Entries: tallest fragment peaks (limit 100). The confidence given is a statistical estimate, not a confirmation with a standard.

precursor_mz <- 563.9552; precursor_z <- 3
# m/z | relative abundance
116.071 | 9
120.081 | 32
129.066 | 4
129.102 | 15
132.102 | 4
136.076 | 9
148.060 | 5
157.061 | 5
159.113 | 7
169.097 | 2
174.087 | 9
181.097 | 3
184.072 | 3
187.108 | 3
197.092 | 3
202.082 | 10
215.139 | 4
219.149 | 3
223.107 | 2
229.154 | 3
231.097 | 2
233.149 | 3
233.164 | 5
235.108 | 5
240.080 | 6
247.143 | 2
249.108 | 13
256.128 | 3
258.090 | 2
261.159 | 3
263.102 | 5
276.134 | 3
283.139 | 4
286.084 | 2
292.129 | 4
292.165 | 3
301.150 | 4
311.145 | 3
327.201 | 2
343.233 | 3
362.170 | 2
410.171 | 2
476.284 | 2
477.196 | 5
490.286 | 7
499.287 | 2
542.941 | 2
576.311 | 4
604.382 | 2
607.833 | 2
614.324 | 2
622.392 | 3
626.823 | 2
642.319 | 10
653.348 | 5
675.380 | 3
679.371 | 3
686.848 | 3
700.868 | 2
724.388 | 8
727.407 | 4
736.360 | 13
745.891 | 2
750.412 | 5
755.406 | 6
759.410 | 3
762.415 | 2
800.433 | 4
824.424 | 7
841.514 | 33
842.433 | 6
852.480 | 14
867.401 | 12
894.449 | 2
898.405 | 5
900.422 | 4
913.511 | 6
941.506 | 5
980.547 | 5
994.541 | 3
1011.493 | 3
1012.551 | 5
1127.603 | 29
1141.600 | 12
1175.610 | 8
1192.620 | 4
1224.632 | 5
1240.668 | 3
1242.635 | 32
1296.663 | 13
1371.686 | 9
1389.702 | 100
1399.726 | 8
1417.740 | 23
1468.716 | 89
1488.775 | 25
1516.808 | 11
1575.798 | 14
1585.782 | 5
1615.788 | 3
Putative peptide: NSVFDFQKAYKLTE
ID confidence: firm, 99%
Could also be: none in contention
Formula: C78H116N18O24
Calculated mass: 1688.8410 Da
Mass error: +1.6 ppm
Matched intensity: 47%
Bonds covered: 12 of 13
From protein: Deoxyribonuclease gamma (DNASE1L3, Q13609)
Organism: Homo sapiens
Stretches of unproven order: K11-L12
Peaks accounted for: {"y11": 1389.702, "imm. F": 120.081, "y10": 1242.635, "y9": 1127.603, "y12": 1488.775, "y13": 1575.798, "y7": 852.480, "y2": 249.108, "b2": 202.082, "a2": 174.087, "imm. Y": 136.076, "y11-18": 1371.686, "y6": 724.388, "y4": 490.286, "int. SV-28": 159.113, "int. FD": 263.102, "int. AY": 235.108, "y8": 980.547, "y1": 148.060, "y5": 653.348, "y10-18": 1224.632, "b3-18": 283.139, "int. LT": 215.139, "b3": 301.150, "int. VF-28": 219.149, "int. FQ": 276.134, "b2-18": 184.072, "int. YK": 292.165, "int. SV": 187.108, "int. KLT": 343.233, "int. VF": 247.143, "int. SV-18": 169.097, "int. VFD": 362.170, "int. FDF": 410.171, "y2-18": 231.097, "int. AYKL": 476.284}

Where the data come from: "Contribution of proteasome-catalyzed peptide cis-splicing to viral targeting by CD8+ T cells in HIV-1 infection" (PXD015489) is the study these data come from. The sample is from Homo sapiens. The sample: strain: CD4.221 HLA-C*03:03 transfectant; material: B cell line cells; treatment: HIV-1 NL4-3 infection; extract: HLA class I-bound peptides (W6/32 immunoprecipitation). The experiment did not involve protease digestion of the sample. The mass spectrometer used for acquisition was Orbitrap Fusion Lumos.